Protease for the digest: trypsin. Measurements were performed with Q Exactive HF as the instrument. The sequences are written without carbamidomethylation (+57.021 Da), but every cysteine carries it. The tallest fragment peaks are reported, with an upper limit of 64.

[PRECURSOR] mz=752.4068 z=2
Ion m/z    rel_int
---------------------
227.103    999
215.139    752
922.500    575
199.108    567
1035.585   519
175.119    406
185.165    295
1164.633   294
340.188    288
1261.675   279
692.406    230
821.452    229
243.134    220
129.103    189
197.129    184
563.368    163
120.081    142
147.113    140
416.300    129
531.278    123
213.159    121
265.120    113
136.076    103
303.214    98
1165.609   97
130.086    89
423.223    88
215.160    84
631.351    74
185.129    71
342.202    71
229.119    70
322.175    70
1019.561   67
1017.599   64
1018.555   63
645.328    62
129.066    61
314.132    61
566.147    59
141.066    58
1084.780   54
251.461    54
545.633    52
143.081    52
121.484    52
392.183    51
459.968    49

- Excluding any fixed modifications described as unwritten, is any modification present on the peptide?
  Modifications to report: none.

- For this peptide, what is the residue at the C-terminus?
  Arginine, i.e. R.

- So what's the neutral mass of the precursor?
  1502.799 Da = 2 × (m/z − 1.00728).

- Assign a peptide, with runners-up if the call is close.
  ELPELTEEFIKR (prob. 99%)

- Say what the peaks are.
  120.081 F immonium | 175.119 y1 | 199.108 int PE-28 | 215.139 a2 | 227.103 int PE | 243.134 b2 | 303.214 y2 | 322.175 b3-18 | 340.188 b3 | 416.300 y3 | 563.368 y4 | 631.351 y10^2 | 692.406 y5 | 821.452 y6 | 922.500 y7 | 1018.555 y8-17 | 1019.561 y8-17 M+1 | 1035.585 y8 | 1164.633 y9 | 1261.675 y10

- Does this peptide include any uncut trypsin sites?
  Yes, 1; the enzyme did not cut after K11.